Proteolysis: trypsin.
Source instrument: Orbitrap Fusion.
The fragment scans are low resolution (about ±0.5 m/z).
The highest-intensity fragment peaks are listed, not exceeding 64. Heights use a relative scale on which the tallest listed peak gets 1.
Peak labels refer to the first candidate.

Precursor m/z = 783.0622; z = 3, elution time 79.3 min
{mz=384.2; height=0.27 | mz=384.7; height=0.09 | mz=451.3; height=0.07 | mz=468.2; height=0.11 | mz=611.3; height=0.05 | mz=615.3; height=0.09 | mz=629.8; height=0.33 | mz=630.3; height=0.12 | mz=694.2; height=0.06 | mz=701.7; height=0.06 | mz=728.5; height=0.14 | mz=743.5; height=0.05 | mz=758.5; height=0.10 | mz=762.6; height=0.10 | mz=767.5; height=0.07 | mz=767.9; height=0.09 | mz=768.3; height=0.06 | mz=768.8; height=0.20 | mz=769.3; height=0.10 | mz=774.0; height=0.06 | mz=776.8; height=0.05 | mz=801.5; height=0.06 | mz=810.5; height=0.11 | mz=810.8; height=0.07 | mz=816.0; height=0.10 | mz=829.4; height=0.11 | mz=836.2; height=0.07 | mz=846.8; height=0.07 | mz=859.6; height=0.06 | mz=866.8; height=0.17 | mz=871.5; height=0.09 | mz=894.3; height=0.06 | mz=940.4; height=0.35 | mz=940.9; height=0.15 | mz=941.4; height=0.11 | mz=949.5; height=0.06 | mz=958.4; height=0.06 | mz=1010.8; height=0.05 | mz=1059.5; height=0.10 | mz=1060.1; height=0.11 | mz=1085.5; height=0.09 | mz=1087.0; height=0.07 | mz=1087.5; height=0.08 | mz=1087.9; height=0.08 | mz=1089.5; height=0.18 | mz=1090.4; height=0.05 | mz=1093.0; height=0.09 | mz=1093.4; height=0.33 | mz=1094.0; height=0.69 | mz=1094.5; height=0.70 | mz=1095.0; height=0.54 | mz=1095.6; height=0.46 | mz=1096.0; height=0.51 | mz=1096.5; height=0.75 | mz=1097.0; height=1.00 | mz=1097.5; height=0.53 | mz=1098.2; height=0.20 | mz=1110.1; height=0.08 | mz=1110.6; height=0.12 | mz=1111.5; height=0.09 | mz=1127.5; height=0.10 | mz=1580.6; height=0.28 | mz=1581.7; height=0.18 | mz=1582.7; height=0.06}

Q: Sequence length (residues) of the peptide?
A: 14 amino acid residues.

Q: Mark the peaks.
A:
mz,ion
940.4,y13²⁺
629.8,y8²⁺
1580.6,b11
384.2,y3²⁺
1581.7,b11 M+1
1089.5,b6
866.8,y12²⁺
728.5,b3
468.2,b1
829.4,b4
810.5,y11²⁺
1127.5,y7
615.3,b2
767.5,y3
451.3,y1
694.2,y9²⁺
1090.4,b6 M+1
611.3,b7²⁺

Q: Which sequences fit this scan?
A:
1) [TMTpro]-YFLTMEMGSTDC[Carbamidomethyl]RK[TMTpro] (99%)

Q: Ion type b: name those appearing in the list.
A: b1, b2, b3, b4, b6, b7 and b11.

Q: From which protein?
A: Cystatin E/M (CST6, A0A5F8AIP9), residues 95 to 108; number of other genes with the same peptide: 1.

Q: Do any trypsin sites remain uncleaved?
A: The missed-cleavage count is 1, with no cut after R13.